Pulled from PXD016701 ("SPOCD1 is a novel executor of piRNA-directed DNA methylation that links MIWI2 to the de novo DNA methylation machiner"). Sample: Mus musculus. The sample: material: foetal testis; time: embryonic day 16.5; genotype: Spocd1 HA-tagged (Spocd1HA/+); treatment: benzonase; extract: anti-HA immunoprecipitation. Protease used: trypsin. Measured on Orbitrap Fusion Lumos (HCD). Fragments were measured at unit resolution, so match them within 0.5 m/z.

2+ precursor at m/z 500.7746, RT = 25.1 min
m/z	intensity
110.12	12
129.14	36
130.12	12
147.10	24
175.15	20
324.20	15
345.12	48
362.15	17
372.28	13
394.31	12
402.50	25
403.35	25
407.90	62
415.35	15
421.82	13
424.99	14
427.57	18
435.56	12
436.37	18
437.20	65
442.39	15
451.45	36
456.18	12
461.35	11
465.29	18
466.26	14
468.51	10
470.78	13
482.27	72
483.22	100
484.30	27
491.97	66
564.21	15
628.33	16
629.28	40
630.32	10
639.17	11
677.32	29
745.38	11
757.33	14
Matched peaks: imm. H 110.12, y1-H2O 129.14, y1 147.10, b3 324.20, y3-NH3 345.12, y3 362.15, y7^2+ 407.90, b4 437.20, y8^2+ 451.45, precursor-H2O^2+ 491.97, y5 564.21, b6 639.17, y6 677.32
Best hit: VSHLSDSKK
Match confidence: 0.99
Other candidates: -
Molecular formula: C42H73N13O15; Intensity explained: 43%; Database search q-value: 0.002